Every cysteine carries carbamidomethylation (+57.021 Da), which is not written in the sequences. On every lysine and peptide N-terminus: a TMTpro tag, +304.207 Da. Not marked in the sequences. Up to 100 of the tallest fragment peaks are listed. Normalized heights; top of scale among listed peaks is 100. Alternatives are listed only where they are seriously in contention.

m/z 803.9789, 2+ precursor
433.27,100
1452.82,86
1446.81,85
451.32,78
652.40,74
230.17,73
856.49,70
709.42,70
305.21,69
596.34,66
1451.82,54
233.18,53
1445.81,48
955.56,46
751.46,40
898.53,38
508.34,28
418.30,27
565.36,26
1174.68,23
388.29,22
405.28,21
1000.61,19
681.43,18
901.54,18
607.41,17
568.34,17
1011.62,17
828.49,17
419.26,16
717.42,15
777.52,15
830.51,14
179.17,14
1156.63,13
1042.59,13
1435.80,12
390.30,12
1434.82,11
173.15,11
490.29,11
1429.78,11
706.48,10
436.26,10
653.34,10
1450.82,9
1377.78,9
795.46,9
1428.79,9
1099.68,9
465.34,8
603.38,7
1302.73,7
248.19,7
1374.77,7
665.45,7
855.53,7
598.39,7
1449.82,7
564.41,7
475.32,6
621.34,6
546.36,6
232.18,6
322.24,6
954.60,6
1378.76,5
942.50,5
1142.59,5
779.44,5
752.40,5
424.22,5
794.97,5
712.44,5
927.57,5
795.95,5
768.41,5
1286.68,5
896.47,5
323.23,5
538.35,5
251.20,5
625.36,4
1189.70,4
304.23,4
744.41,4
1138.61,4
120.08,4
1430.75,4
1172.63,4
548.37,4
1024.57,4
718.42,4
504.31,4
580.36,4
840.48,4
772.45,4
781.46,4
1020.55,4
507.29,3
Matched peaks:
- y1 +K, 451.32
- y2 +N, 565.36
- y3 +S, 652.40
- y4 +V, 751.46
- y5 +F, 898.53
- y6 +L, 1011.62
- y7 +Y, 1174.68
- b1 +Q, 433.27
- b2 +Y, 596.34
- b3 +L, 709.42
- b4 +F, 856.49
- b5 +V, 955.56
- b6 +S, 1042.59
- b7 +N, 1156.63
- b7-H2O, 1138.61
- a1, 405.28
- a2, 568.34
- a3, 681.43
- a4, 828.49
- parent-H2O++, 794.97
- parent-NH3++, 795.46
- int(YLF), 424.22
- imm(F), 120.08
- tag ion, 305.21
Interpretation: QYLFVSNK
Match confidence: 99%
Formula: C63[13C]14H121N13[15N]4O19 | Share of listed intensity explained: 46% | Source protein: Conserved oligomeric Golgi complex subunit 3 (COG3, Q96JB2) | Taxon: Homo sapiens | Neutral mass: 1605.943 Da | Order not shown by the fragments: none

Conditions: Species: Homo sapiens. Digestion of the proteins employed trypsin. The peptide ions were fragmented by HCD; the mass spectrometer was Q Exactive HF.